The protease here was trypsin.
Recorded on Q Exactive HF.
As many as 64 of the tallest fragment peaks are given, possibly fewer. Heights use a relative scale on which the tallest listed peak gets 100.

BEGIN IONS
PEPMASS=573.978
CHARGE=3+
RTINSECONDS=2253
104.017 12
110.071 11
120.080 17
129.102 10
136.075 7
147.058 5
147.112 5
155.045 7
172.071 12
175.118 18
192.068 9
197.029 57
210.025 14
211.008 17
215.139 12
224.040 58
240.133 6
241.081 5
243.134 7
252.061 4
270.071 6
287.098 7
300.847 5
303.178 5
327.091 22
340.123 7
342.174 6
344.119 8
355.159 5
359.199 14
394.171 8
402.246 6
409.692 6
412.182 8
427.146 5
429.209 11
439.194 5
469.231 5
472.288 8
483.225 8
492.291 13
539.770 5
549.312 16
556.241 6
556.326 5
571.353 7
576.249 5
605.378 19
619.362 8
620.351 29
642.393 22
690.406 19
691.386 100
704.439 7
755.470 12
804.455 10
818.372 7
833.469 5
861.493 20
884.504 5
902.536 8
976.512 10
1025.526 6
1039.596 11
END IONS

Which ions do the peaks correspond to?
mz,ion
175.118,y1
359.199,y3
472.288,y4
571.353,y5
642.393,y6
755.470,y7
902.536,y8
1039.596,y9
243.134,b2
818.372,b7
409.692,b7++
483.225,b8++
539.770,b9++
342.174,y3-NH3
215.139,a2
340.123,internal DSH
439.194,internal DSHV
110.071,imm H
120.080,imm F

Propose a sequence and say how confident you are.
LEDSHVHFLAVIPSR
Certainty: confident
Probably mixed in: GNDGIAAFVQR (2+, m/z 574.29): b2 172.071, b3 287.098, y2 303.178, b4 344.119, y3 402.246, y4 549.312, y5 620.351, y6 691.386, y8 861.493, y9 976.512